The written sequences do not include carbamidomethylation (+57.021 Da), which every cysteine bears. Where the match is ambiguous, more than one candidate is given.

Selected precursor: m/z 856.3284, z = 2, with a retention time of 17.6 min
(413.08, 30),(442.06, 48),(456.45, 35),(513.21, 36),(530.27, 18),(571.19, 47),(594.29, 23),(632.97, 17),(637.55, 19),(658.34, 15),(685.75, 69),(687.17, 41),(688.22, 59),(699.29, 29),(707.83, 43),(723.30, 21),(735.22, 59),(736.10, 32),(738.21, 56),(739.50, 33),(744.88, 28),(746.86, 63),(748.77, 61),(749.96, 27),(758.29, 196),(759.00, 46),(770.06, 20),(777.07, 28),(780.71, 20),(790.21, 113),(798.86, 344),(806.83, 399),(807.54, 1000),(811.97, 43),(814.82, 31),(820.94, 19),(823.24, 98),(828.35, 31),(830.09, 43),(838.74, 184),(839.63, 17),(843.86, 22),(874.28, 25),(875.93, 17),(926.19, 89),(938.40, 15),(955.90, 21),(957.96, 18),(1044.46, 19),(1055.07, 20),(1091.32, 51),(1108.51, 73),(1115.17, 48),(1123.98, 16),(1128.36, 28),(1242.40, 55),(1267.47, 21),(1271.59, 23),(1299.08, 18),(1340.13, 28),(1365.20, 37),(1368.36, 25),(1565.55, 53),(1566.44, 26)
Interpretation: NEKS[+79.9663]EEEQSSAS[+79.9663]VK
Confidence in the match: tentative
Competing matches: NEKS[+79.9663]EEEQSS[+79.9663]ASVK - doubtful; NEKS[+79.9663]EEEQS[+79.9663]SASVK - doubtful
Localization is not certain.
From protein: Heterogeneous nuclear ribonucleoproteins C1/C2 (Hnrnpc, Q9Z204)
Precursor neutral mass: 1710.642 Da
What each peak is for the first candidate:
413.08,y3
571.19,y5
685.75,y12-H3PO4^2+
688.22,y7-H3PO4
699.29,b6-H3PO4
790.21,y13-H2O^2+
798.86,y13^2+
807.54,p-H3PO4^2+
828.35,b7-H3PO4
926.19,b7
1242.40,y11-H3PO4
1368.36,b12-H3PO4
1565.55,b13
1566.44,b13 13C

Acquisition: Sample from Mus musculus. Digest: trypsin. The mass spectrometer used was LTQ Orbitrap, with CID as the fragmentation method. Low-resolution MS/MS; allow 0.5 m/z on fragment masses.